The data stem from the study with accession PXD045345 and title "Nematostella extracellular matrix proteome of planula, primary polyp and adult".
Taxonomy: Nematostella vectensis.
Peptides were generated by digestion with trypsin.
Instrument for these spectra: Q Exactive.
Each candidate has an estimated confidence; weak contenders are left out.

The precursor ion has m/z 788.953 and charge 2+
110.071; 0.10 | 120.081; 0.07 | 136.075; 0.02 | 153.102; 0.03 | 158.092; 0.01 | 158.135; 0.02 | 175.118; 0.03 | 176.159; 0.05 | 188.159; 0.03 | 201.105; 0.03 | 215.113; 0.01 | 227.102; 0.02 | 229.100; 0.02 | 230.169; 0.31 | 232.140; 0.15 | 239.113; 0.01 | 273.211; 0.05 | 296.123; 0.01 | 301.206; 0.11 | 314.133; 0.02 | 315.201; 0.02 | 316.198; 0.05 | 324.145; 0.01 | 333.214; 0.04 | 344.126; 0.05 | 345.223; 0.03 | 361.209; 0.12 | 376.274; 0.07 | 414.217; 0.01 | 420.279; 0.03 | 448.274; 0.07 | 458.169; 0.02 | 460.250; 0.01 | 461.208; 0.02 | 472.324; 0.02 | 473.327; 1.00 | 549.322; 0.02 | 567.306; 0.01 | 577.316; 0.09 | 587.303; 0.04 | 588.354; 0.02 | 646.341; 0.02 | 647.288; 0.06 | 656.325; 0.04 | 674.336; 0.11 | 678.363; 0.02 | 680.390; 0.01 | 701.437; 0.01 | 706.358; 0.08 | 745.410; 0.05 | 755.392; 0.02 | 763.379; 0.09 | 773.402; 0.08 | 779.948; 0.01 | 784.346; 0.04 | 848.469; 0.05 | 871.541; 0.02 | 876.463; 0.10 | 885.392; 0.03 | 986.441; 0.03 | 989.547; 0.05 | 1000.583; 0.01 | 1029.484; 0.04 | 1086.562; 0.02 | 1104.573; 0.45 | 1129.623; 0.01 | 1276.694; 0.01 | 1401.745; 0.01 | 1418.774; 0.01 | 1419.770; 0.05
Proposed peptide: [TMT6plex]-AFEEGLLDPK[TMT6plex] (confidence 99%)
Mods: a TMT 6/10/11-plex tag on the N-terminus and a TMT 6/10/11-plex tag on K10
Bond coverage: 9 of 9
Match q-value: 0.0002
Source protein: Agmatinase (NEMVEDRAFT_v1g211198, A7SEW0)
Organism: Nematostella vectensis
Assignments: 473.327 [y2], 1104.573 [b8], 230.169 [whole tag], 301.206 [b1], 876.463 [b6], 577.316 [b3], 763.379 [b5], 706.358 [b4], 120.081 [immonium F], 376.274 [y1], 448.274 [b2], 273.211 [a1], 989.547 [b7], 848.469 [a6], 420.279 [a2], 678.363 [a4], 588.354 [y3], 549.322 [a3], 871.541 [y6], 1086.562 [b8-H2O], 1276.694 [y9], 1000.583 [y7], 701.437 [y4], 779.948 [prec-H2O++], 1129.623 [y8]